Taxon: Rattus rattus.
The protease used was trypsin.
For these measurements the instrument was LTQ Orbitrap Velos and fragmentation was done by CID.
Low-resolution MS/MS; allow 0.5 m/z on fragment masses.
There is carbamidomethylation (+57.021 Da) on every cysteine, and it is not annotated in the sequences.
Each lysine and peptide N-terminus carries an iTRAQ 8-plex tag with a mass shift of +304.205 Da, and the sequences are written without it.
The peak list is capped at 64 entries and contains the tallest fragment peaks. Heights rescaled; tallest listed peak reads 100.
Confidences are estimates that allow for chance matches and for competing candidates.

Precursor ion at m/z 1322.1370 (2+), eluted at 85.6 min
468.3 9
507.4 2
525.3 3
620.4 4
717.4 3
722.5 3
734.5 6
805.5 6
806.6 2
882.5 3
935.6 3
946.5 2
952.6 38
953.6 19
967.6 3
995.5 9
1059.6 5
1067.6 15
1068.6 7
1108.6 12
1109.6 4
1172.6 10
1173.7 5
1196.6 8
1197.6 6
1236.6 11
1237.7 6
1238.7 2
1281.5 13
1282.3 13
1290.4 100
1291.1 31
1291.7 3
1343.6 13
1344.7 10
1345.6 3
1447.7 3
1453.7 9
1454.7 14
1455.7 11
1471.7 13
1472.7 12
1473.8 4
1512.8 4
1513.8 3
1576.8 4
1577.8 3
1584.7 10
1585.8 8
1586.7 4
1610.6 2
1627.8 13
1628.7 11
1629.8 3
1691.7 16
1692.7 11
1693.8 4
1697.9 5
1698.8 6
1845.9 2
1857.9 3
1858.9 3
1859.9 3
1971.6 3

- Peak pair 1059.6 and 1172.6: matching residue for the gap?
  The gap is 113.0, which matches leucine or isoleucine (L/I), residue mass 113.1.

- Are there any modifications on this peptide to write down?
  Yes, it has oxidation on M3.

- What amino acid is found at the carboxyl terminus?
  Arginine, i.e. R.

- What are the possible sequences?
  1. YGM[+15.9949]NCLIQFEDFANLNAFR	very strong, 99%

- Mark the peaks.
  {"952.6": "y(8)+", "953.6": "y(8)+ M+1", "1691.7": "b(11)+", "1067.6": "y(9)+", "1454.7": "y(12)-NH3+", "1471.7": "y(12)+", "1343.6": "y(11)+", "1472.7": "y(12)+ M+1", "1692.7": "b(11)+ M+1", "1455.7": "y(12)-NH3+ M+1", "1344.7": "y(11)+ M+1", "1172.6": "b(7)+", "1584.7": "y(13)+", "1453.7": "y(12)-H2O+", "468.3": "b(1)+", "1585.8": "y(13)+ M+1", "1196.6": "y(10)+", "1068.6": "y(9)+ M+1", "1698.8": "y(14)+ M+1", "734.5": "y(6)+", "805.5": "y(7)+", "1197.6": "y(10)+ M+1", "1697.9": "y(14)+", "1173.7": "b(7)+ M+1", "1059.6": "b(6)+", "620.4": "y(5)+", "1576.8": "b(10)+", "525.3": "b(2)+", "935.6": "y(8)-NH3+", "1857.9": "y(15)+", "1858.9": "y(15)+ M+1", "1577.8": "b(10)+ M+1", "1447.7": "b(9)+", "717.4": "y(6)-NH3+", "946.5": "b(5)+", "806.6": "y(7)+ M+1"}

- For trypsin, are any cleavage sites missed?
  There are none.

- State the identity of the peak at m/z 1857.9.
  mz=1857.9; ion=y(15)+; description=the last 15 residues (CLIQFEDFANLNAFR), charge 1+

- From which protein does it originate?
  NADP-dependent malic enzyme (Me1, P13697, Rattus norvegicus), residues 236 to 254.

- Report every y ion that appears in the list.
  y5, y6, y7, y8, y9, y10, y11, y12, y13, y14 and y15.